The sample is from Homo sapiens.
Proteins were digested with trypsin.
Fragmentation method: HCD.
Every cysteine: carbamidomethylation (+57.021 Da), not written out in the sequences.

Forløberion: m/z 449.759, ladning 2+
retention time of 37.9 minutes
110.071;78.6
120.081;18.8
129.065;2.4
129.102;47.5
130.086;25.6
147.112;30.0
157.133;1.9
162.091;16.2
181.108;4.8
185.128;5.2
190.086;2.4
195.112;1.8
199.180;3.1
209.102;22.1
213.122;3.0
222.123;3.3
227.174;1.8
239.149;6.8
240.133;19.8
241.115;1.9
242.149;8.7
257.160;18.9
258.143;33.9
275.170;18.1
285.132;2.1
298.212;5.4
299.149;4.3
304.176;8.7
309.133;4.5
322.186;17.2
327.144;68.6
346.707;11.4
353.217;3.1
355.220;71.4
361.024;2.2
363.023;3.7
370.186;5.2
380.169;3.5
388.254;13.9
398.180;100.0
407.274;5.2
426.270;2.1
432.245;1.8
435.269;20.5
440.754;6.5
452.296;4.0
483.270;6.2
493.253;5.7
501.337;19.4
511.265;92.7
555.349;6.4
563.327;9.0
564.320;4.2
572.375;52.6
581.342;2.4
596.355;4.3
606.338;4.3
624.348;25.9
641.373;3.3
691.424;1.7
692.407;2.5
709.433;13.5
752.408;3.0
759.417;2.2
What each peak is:
imm H	110.071
imm F	120.081
y1-H2O+	129.102
y1-NH3+	130.086
y1+	147.112
int AL-CO	157.133
a1+	162.091
int HA-CO	181.108
int AL	185.128
b1+	190.086
int LI-CO	199.180
int HA	209.102
int LI	227.174
int IQ	242.149
y2-H2O+	257.160
y2-NH3+	258.143
y2+	275.170
int ALI	298.212
a2+	299.149
b2-H2O+	309.133
int HAL	322.186
b2+	327.144
y6-NH3++	346.707
y6++	355.220
a3+	370.186
b3-H2O+	380.169
y3+	388.254
b3+	398.180
int ALIQ	426.270
int HALI	435.269
parent-H2O++	440.754
a4+	483.270
b4-H2O+	493.253
y4+	501.337
b4+	511.265
y5-NH3+	555.349
y5+	572.375
a5+	596.355
b5-H2O+	606.338
b5+	624.348
y6-NH3+	692.407
y6+	709.433
b6+	752.408
Proposed peptides:
#1 [Acetyl]-FHALIQK (0.99)
Elemental formula: C43H67N11O10 | Share of listed intensity explained: 91% | Bonds covered: 6 of 6 | Taxon: Homo sapiens | Observed mass: 897.503 Da | Residues whose order the peaks leave open: none